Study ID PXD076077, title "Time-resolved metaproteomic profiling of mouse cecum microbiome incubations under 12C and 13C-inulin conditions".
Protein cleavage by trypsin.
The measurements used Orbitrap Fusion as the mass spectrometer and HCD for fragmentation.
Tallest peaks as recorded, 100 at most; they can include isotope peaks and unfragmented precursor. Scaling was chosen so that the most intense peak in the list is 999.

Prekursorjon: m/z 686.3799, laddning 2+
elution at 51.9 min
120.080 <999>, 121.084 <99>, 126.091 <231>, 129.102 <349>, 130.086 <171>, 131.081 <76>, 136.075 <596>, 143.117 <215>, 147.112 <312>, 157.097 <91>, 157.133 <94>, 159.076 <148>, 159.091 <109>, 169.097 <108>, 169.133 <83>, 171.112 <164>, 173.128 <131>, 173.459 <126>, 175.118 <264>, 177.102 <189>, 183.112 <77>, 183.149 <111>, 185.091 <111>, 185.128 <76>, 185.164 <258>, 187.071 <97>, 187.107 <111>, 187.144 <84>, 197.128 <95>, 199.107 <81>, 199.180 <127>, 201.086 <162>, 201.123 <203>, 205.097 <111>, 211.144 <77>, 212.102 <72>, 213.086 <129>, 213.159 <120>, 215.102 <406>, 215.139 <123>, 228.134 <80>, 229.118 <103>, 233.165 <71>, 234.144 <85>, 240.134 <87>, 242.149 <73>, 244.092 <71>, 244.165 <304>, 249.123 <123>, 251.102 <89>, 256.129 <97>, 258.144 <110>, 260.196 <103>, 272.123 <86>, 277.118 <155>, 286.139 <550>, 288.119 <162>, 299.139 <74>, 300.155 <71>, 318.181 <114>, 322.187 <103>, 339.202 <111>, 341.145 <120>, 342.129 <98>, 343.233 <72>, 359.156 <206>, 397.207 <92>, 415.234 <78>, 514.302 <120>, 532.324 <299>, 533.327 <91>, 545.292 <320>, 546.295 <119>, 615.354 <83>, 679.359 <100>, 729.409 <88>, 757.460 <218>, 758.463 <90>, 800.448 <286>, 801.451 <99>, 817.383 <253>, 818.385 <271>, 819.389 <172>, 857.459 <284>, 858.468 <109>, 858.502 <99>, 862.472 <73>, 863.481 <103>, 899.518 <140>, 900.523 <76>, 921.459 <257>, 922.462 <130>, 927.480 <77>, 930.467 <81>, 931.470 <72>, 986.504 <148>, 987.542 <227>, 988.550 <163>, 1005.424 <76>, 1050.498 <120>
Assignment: VDAVETPIGFVPK
Estimated confidence: 99%
PTMs: none
Share of listed intensity explained: 30%
Annotated peaks: 120.080 [Imm-F], 121.084 [Imm-F M+1], 129.102 [y1-H2O], 130.086 [y1-NH3], 147.112 [y1], 187.107 [a2], 215.102 [b2], 244.165 [y2], 258.144 [a3], 286.139 [b3], 300.155 [internal-AVE], 318.181 [internal-IGF], 343.233 [y3], 415.234 [internal-PIGF], 514.302 [internal-PIGFV], 757.460 [y7], 758.463 [y7 M+1], 858.502 [y8], 987.542 [y9], 988.550 [y9 M+1]